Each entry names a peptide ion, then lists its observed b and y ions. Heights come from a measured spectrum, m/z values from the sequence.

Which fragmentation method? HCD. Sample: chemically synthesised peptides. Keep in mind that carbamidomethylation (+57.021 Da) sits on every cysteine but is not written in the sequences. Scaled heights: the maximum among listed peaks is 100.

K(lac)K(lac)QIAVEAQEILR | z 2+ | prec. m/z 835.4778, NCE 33
175.119, 15% <y1+>
288.203, 6% <y2+>
365.216, 1% <y6++>
401.239, 67% <b2+>
401.287, 7% <y3+>
471.269, 1% <b7++>
529.298, 46% <b3+>
530.330, 3% <y4+>
642.382, 8% <b4+>
658.388, 5% <y5+>
713.419, 3% <b5+>
729.425, 26% <y6+>
812.488, 1% <b6+>
858.468, 40% <y7+>
941.530, 1% <b7+>
957.536, 45% <y8+>
1012.567, 1% <b8+>
1028.573, 100% <y9+>
1141.658, 58% <y10+>
1269.716, 84% <y11+>
1469.832, 10% <y12+>

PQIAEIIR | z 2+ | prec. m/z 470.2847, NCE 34
175.119, 42% <y1+>
226.119, 73% <b2+>
288.203, 7% <y2+>
339.203, 8% <b3+>
401.287, 15% <y3+>
410.240, 1% <b4+>
530.330, 11% <y4+>
539.282, 2% <b5+>
601.367, 66% <y5+>
714.451, 100% <y6+>
842.509, 46% <y7+>

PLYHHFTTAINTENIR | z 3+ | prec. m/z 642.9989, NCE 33
175.119, 15% <y1+>
211.144, 16% <b2+>
288.203, 7% <y2+>
316.672, 1% <y5++>
324.666, 9% <b5++>
374.207, 3% <b3+>
398.200, 9% <b6++>
402.246, 15% <y3+>
430.235, 1% <y7++>
448.724, 11% <b7++>
499.248, 12% <b8++>
511.266, 10% <b4+>
531.289, 19% <y4+>
534.767, 14% <b9++>
591.309, 2% <b10++>
632.336, 39% <y5+>
648.325, 17% <b5+>
648.330, 17% <b11++>
708.865, 4% <y12++>
746.379, 100% <y6+>
777.395, 4% <y13++>
795.394, 8% <b6+>
858.926, 3% <y14++>
859.463, 34% <y7+>
896.441, 5% <b7+>
915.468, 3% <y15++>
930.500, 21% <y8+>
997.489, 4% <b8+>
1031.548, 18% <y9+>
1068.526, 17% <b9+>
1132.596, 17% <y10+>
1181.610, 2% <b10+>
1279.664, 11% <y11+>
1295.653, 1% <b11+>
1416.723, 5% <y12+>

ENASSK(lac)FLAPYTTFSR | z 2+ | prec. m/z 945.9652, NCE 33
175.119, 11% <y1+>
244.093, 13% <b2+>
262.151, 3% <y2+>
315.130, 9% <b3+>
402.162, 2% <b4+>
409.219, 4% <y3+>
510.267, 4% <y4+>
611.315, 5% <y5+>
689.310, 3% <b6+>
774.378, 3% <y6+>
836.378, 4% <b7+>
871.431, 100% <y7+>
942.468, 69% <y8+>
1055.552, 45% <y9+>
1202.620, 53% <y10+>
1402.737, 14% <y11+>
1489.769, 15% <y12+>
1576.801, 10% <y13+>
1647.838, 1% <y14+>

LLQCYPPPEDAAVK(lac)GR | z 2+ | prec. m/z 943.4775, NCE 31
175.119, 5% <y1+>
227.175, 6% <b2+>
232.140, 3% <y2+>
355.234, 12% <b3+>
432.257, 4% <y3+>
507.764, 4% <y9++>
515.265, 1% <b4+>
531.325, 2% <y4+>
556.291, 14% <y10++>
602.362, 2% <y5+>
604.817, 22% <y11++>
673.399, 13% <y6+>
678.328, 1% <b5+>
686.349, 2% <y12++>
788.426, 3% <y7+>
827.911, 2% <b14++>
917.469, 1% <y8+>
969.486, 1% <b8+>
1014.521, 7% <y9+>
1111.574, 25% <y10+>
1208.627, 100% <y11+>
1284.593, 1% <b11+>
1371.690, 6% <y12+>

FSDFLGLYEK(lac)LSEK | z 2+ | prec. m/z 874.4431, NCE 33
147.113, 9% <y1+>
235.108, 28% <b2+>
276.155, 4% <y2+>
350.135, 88% <b3+>
363.187, 26% <y3+>
476.271, 24% <y4+>
484.750, 1% <y7++>
497.203, 8% <b4+>
610.287, 3% <b5+>
667.309, 4% <b6+>
676.388, 26% <y5+>
693.353, 1% <b11++>
780.393, 2% <b7+>
805.430, 20% <y6+>
968.494, 42% <y7+>
1081.578, 16% <y8+>
1138.599, 100% <y9+>
1251.683, 28% <y10+>
1272.615, 1% <b10+>
1398.751, 6% <y11+>
1513.778, 5% <y12+>
1600.810, 2% <y13+>